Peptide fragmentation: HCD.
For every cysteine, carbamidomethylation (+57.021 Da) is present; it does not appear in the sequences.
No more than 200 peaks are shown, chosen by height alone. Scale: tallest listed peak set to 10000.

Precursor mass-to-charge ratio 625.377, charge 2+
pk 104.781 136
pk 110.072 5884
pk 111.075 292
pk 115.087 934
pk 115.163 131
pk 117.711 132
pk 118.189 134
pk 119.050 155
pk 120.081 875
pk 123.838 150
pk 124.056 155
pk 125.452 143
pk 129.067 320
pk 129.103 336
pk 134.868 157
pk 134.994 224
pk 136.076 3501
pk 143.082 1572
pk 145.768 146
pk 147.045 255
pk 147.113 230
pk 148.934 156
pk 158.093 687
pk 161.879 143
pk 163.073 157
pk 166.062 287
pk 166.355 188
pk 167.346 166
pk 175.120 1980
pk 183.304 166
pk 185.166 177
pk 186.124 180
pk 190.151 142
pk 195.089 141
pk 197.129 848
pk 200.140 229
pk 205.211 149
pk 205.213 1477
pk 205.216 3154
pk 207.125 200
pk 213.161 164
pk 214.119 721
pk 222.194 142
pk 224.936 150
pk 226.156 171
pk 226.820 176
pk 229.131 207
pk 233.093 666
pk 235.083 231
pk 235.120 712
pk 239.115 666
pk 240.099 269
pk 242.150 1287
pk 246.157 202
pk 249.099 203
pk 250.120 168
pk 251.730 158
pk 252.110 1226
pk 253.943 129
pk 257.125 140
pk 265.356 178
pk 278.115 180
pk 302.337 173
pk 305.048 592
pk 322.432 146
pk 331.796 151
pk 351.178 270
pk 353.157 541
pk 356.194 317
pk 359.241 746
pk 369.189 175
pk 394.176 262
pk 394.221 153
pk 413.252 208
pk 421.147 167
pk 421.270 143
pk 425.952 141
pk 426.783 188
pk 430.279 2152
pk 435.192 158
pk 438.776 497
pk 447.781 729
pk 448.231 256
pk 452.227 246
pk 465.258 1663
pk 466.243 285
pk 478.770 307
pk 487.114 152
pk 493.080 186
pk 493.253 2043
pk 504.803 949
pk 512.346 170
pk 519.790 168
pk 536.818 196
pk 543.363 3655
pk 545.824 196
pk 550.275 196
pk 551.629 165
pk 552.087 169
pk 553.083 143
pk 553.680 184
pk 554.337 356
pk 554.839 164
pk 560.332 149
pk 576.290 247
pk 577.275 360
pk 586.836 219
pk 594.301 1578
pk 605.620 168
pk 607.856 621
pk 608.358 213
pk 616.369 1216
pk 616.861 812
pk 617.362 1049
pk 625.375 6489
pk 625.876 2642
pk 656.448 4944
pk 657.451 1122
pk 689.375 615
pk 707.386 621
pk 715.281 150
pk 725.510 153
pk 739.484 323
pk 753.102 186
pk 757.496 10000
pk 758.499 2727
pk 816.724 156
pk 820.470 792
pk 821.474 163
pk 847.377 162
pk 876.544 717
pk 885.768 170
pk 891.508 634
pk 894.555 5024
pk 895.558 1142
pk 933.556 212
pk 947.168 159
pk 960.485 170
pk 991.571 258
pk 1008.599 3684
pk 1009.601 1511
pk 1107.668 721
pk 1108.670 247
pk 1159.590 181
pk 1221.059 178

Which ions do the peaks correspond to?
110.072 (H immonium), 111.075 (H immonium isotope), 115.087 (a2), 143.082 (b2), 158.093 (y1-NH3), 175.120 (y1), 186.124 (VN-CO internal), 214.119 (VN internal), 229.131 (y2-NH3), 239.115 (HT internal), 242.150 (b3), 246.157 (y2), 252.110 (NH internal), 351.178 (VNH internal), 353.157 (NHT internal), 356.194 (b4), 359.241 (y3), 413.252 (y4-NH3), 430.279 (y4), 438.776 (y8-H2O++), 447.781 (y8++), 452.227 (VNHT internal), 465.258 (a5), 466.243 (NHTI internal), 493.253 (b5), 504.803 (y9++), 543.363 (y5), 545.824 (y10-NH3++), 554.337 (y10++), 554.839 (y10++ isotope), 576.290 (b6-H2O), 577.275 (b6-NH3), 594.301 (b6), 616.369 (precursor-H2O++), 616.861 (precursor-NH3++), 617.362 (precursor-NH3++ isotope), 625.375 (precursor++), 625.876 (precursor++ isotope), 656.448 (y6), 657.451 (y6 isotope), 689.375 (b7-H2O), 707.386 (b7), 739.484 (y7-H2O), 757.496 (y7), 758.499 (y7 isotope), 820.470 (b8), 821.474 (b8 isotope), 876.544 (y8-H2O), 891.508 (b9), 894.555 (y8), 895.558 (y8 isotope), 991.571 (y9-NH3), 1008.599 (y9), 1009.601 (y9 isotope), 1107.668 (y10), 1108.670 (y10 isotope)

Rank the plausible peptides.
#1 AAVNHTILALAR, 99%

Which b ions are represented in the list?
b2, b3, b4, b5, b6, b7, b8 and b9.

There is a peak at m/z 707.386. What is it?
mz=707.386; ion=b7; description=the first 7 residues (AAVNHTI), charge 1+

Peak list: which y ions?
y1, y2, y3, y4, y5, y6, y7, y8, y9 and y10.

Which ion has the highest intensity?
m/z 757.496 corresponds to y7, i.e. the last 7 residues (TILALAR), charge 1+.